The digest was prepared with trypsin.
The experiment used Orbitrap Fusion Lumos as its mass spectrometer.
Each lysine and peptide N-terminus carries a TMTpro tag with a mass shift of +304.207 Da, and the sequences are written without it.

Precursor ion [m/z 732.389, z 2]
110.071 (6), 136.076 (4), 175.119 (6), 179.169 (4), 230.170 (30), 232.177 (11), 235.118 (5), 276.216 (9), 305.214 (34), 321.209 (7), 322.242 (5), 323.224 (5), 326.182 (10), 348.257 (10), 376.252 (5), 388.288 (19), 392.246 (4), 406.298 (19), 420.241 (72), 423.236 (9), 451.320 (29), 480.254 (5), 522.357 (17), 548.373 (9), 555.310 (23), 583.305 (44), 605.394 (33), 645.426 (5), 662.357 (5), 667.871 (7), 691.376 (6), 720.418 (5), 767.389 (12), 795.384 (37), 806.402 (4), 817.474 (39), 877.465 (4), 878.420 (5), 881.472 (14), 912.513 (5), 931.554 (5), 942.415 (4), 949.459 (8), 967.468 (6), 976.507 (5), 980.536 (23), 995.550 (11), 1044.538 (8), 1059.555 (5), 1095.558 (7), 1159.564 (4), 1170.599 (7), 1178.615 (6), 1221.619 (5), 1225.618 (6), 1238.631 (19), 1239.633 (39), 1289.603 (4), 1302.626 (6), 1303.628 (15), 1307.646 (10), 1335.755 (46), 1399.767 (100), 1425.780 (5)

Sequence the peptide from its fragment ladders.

A precursor at m/z 732.389 with charge 2+ means a neutral mass of 1462.763 Da.

Beginning at water plus a proton (19.018), read the y ions from the C-terminus:
y1 451.320: +432.302 = K(+304.21)
y2 522.357: +71.037 = A
y(n) 881.472: +359.115 = a gap, not read here
y(n) 1044.538: +163.066 = Y
Last y ion to whole peptide (MH+): 419.23 = D with the terminal +304.21

b ladder as read from the N-terminus, with a proton (1.007) as the base:
b1 420.241: +419.234 = D with the terminal +304.21
b2 583.305: +163.064 = Y
b4 795.384: +212.079 = perhaps D + P (order unknown)
b5 942.415: +147.031 = M(+15.99)
MH+ less water exceeds the last b ion by 503.35, corresponding to perhaps A + K(+304.21) (order unknown)

Combined: DY[212.079]M[+15.9949]AK. These steps give only the mass of each gap.

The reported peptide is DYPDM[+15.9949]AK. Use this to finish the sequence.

PD accounts for the 212.079 gap (calc. 212.080).
The peptide's calculated mass is 1462.762 Da.

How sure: 98%
Peaks accounted for:
- y1, 451.320
- y2, 522.357
- y5, 881.472
- y6, 1044.538
- b1, 420.241
- b2, 583.305
- b4, 795.384
- b5, 942.415
- y3-CH4SO, 605.394
- y4-CH4SO, 720.418
- y4-NH3, 767.389
- y5-CH4SO, 817.474
- y6-CH4SO, 980.536
- b5-CH4SO, 878.420
- b6-CH4SO, 949.459
- a1, 392.246
- a2, 555.310
- immonium Y, 136.076
- whole tag, 305.214